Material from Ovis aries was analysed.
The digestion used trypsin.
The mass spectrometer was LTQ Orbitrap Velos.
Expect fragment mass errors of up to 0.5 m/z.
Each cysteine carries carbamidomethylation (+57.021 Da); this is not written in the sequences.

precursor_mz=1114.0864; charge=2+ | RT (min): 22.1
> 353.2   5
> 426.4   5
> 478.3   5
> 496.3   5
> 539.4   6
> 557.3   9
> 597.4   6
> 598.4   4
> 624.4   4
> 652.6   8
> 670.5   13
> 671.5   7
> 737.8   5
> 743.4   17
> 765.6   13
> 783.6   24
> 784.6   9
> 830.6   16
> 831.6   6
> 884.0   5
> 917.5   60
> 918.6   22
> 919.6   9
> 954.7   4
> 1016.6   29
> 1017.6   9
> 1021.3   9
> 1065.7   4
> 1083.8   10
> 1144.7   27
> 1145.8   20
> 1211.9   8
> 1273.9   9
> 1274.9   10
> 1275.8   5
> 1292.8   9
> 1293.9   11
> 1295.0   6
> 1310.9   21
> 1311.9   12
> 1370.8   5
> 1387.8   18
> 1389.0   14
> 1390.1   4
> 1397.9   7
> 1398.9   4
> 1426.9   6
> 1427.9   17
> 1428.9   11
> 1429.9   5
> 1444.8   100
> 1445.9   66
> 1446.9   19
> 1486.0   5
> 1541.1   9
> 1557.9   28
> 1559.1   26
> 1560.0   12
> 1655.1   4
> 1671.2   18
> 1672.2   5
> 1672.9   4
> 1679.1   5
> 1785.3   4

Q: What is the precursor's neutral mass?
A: 2226.158 Da; that is (m/z − 1.00728) times 2.

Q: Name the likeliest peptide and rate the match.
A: GEKELLIGNEKVSSGHATTTR, confident, 99%

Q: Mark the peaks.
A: 1444.8 -> y14+, 1445.9 -> y14+ isotope, 917.5 -> y9+, 1016.6 -> y10+, 1557.9 -> y15+, 1144.7 -> y11+, 1559.1 -> y15+ isotope, 783.6 -> b7+, 918.6 -> y9+ isotope, 1310.9 -> b12+, 1145.8 -> y11+ isotope, 1387.8 -> y13+, 743.4 -> y7+, 1427.9 -> y14-NH3+, 830.6 -> y8+, 1389.0 -> y13+ isotope, 765.6 -> b7-H2O+, 670.5 -> b6+, 1311.9 -> b12+ isotope, 1293.9 -> b12-NH3+, 1428.9 -> y14-NH3+ isotope, 1083.8 -> b10+, 1017.6 -> y10+ isotope, 1021.3 -> y19++, 1273.9 -> y12+, 784.6 -> b7+ isotope, 1292.8 -> b12-H2O+, 557.3 -> b5+, 652.6 -> b6-H2O+, 1211.9 -> b11+, 1397.9 -> b13+, 671.5 -> b6+ isotope, 539.4 -> b5-H2O+, 831.6 -> y8+ isotope, 1295.0 -> b12-NH3+ isotope, 1426.9 -> y14-H2O+, 1679.1 -> b16+, 478.3 -> y4+, 1370.8 -> y13-NH3+, 426.4 -> b4-H2O+, 1398.9 -> b13+ isotope, 954.7 -> b9+, 1065.7 -> b10-H2O+

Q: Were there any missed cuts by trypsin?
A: missed=2; after K3 and K11.